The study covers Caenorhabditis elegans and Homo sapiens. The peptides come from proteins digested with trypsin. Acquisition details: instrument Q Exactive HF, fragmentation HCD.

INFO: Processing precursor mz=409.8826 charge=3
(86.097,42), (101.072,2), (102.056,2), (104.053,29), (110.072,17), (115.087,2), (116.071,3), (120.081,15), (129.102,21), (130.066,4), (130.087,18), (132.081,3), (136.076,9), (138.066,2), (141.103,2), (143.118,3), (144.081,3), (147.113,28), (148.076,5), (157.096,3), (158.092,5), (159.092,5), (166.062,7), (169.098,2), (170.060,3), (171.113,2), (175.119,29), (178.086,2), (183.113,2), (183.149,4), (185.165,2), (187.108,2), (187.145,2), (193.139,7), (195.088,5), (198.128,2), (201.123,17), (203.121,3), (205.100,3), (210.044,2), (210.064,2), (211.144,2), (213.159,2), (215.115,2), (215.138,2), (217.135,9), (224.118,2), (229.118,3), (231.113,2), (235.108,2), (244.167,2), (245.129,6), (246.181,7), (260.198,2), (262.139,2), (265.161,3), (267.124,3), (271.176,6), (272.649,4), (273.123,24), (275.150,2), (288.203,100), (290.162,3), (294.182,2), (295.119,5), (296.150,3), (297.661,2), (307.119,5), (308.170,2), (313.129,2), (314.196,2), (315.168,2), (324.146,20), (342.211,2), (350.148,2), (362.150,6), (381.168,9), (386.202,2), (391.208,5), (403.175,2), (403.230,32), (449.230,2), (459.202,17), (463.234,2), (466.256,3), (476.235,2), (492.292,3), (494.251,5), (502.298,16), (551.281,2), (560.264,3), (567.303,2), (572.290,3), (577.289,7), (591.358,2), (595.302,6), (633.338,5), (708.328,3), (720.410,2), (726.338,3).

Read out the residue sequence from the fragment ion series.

The precursor m/z of 409.8826 at charge 3+ translates to a neutral mass of 1226.626 Da.

The y series goes from the C-terminus, and its starting value is water plus a proton (19.018):
y1 175.119: +156.101 = R
y2 288.203: +113.084 = L/I
y3 403.230: +115.027 = D
y4 502.298: +99.068 = V
y5 633.338: +131.040 = M
Mass difference, last y ion to MH+: 594.30 = a gap that this step does not resolve

b ladder (N-terminus first), start = proton (1.007):
b2 324.146: +323.139 = a gap that fits H + W (order open)
b3 381.168: +57.022 = G
b4 494.251: +113.083 = L/I
b5 595.302: +101.051 = T
b6 726.338: +131.036 = M

These steps get as far as <323.139>GLTMVDLR, leaving the gaps open. L stands for leucine or isoleucine, which have the same mass.

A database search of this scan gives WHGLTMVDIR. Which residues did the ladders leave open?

Gap 323.139 -> WH (323.138)
Calculated mass 1226.623 Da; observed 1226.626 Da.

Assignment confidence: 99%
Peak labels: 86.097 [immonium L/I], 104.053 [immonium M], 110.072 [immonium H], 143.118 [internal GL-CO], 158.092 [y1-NH3], 159.092 [immonium W], 171.113 [internal GL], 175.119 [y1], 187.145 [internal LT-CO], 195.088 [internal HG], 201.123 [internal DI-CO], 215.138 [internal LT], 229.118 [internal DI], 271.176 [y2-NH3], 288.203 [y2], 296.150 [a2], 308.170 [y5-H2O++], 324.146 [b2], 381.168 [b3], 386.202 [y3-NH3], 403.230 [y3], 466.256 [a4], 476.235 [b4-H2O], 494.251 [b4], 502.298 [y4], 567.303 [a5], 577.289 [b5-H2O], 595.302 [b5], 633.338 [y5], 708.328 [b6-H2O], 726.338 [b6]